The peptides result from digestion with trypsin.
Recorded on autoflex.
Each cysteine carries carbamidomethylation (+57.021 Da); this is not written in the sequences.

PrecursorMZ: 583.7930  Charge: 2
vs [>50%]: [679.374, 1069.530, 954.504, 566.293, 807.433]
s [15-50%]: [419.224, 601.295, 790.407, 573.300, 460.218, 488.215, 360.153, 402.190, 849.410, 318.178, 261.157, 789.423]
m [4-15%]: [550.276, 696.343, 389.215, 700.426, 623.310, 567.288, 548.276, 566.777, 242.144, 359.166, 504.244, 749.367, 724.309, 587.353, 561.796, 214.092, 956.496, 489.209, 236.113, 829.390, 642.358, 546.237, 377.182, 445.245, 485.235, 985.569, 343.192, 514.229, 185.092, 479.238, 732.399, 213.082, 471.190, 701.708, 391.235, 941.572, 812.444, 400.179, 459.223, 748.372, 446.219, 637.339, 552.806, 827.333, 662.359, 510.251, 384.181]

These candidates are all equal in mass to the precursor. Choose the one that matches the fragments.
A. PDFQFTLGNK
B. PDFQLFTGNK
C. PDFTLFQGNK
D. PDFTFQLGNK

B, namely PDFQLFTGNK. Matches among the b and y ions: 9 for A, 13 for B, 7 for C and 7 for D.

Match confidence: near certain
Peak assignments: 185.09 a2 | 261.16 y2 | 318.18 y3 | 360.15 b3 | 389.22 int(FQL) | 419.22 y4 | 460.22 a4 | 471.19 b4-NH3 | 488.22 b4 | 504.24 int(DFQL) | 548.28 y5-H2O | 566.29 y5 | 573.30 a5 | 601.30 b5 | 662.36 y6-NH3 | 679.37 y6 | 748.37 b6 | 789.42 y7-H2O | 790.41 y7-NH3 | 807.43 y7 | 849.41 b7 | 954.50 y8 | 1069.53 y9